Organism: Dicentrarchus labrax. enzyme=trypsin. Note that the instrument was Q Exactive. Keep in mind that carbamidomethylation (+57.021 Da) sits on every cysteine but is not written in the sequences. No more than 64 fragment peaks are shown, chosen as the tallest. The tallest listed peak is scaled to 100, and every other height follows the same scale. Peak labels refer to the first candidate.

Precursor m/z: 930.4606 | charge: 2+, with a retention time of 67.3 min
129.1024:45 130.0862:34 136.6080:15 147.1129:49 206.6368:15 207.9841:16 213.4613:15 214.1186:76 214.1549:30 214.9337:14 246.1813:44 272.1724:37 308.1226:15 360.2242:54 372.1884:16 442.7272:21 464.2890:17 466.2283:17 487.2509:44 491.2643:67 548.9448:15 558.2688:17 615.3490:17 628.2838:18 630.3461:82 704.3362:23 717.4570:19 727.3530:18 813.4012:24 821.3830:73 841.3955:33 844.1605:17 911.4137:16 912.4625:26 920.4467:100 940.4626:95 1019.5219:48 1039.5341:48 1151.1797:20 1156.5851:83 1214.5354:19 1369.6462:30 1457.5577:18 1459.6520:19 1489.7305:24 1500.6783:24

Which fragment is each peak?
ion	m/z
y1	147.1129
y2	246.1813
y3	360.2242
y4	491.2643
y7	821.3830
y8	920.4467
y9	1019.5219
y10	1156.5851
b3	214.1186
b5	372.1884
b8	704.3362
b9	841.3955
b10	940.4626
b11	1039.5341
b14	1369.6462
b15	1500.6783
y1-H2O	129.1024
y1-NH3	130.0862
b7-H2O	558.2688
a9	813.4012
a10	912.4625

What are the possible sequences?
GGVASGFQHVVTNDMNVK (firm, 99%)

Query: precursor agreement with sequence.
The calculated m/z is 930.4571, so the error is +3.8 ppm.

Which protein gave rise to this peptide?
Macrophage-capping protein (A0A8C4EQR8), residues 155 to 172; number of other genes with the same peptide: 8.

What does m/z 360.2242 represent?
Ion y3 is the peak at m/z 360.2242: the last 3 residues (NVK), charge 1+.

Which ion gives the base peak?
Peak m/z 920.4467 -> y8: the last 8 residues (VTNDMNVK), charge 1+.